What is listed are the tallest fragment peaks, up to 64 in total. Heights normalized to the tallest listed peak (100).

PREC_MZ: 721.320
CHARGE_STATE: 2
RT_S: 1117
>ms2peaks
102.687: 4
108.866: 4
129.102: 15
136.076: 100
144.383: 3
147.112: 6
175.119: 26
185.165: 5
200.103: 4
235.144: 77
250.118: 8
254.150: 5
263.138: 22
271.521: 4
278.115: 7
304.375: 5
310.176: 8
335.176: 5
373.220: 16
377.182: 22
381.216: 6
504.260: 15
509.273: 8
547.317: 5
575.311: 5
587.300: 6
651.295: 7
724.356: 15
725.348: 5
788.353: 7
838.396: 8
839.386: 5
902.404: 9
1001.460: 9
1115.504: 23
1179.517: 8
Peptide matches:
#1 YVNYNHM[+15.9949]MPTR - high
Calculated monoisotopic mass: 1440.6278 Da
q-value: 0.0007
Residues whose order the peaks leave open: Y1-V2, P9-T10
Fragment ions:
| m/z | ion |
|---|---|
| 136.076 | imm Y |
| 175.119 | y1 |
| 235.144 | a2 |
| 250.118 | internal NY-CO |
| 263.138 | b2 |
| 278.115 | internal NY |
| 373.220 | y3 |
| 377.182 | b3 |
| 504.260 | y4 |
| 587.300 | y5-CH4SO |
| 651.295 | y5 |
| 724.356 | y6-CH4SO |
| 788.353 | y6 |
| 838.396 | y7-CH4SO |
| 902.404 | y7 |
| 1001.460 | y8-CH4SO |
| 1115.504 | y9-CH4SO |

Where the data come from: Species: Prorocentrum donghaiense. Proteins were digested with trypsin. Run on Q Exactive HF, fragmented with HCD.